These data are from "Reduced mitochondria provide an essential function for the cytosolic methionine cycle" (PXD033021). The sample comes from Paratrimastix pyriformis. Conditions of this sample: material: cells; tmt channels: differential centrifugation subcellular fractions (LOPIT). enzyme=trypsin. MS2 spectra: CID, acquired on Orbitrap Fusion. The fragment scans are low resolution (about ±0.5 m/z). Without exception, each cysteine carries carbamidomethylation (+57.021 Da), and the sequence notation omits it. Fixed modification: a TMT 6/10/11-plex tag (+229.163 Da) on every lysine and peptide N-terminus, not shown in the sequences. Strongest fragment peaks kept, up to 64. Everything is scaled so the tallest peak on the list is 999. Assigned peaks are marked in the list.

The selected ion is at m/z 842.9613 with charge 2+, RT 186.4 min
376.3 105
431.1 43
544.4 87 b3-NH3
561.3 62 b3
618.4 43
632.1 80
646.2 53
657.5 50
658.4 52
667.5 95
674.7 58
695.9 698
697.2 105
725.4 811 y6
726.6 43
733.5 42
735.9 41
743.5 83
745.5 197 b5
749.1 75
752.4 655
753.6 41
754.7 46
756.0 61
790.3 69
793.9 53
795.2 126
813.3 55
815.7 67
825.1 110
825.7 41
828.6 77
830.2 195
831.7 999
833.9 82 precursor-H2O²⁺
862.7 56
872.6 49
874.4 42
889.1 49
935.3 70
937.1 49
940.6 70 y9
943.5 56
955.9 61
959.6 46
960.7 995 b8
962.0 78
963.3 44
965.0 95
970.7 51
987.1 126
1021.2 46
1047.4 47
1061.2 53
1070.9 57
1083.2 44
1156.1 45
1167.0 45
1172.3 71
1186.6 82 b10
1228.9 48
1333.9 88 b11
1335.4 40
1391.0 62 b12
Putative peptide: FLAALSGAPEFGLY (0.99)
PTMs: only the fixed ones
Chemical formula: C79[13C]4H122N15[15N]O21
Share of listed intensity explained: 31%
Bond coverage: 6 of 13
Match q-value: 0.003
Source protein: Cilia- and flagella-associated protein 57 (PAPYR_3217, A0ABQ8UP30)
Location: 169-182
Precursor neutral mass: 1683.908 Da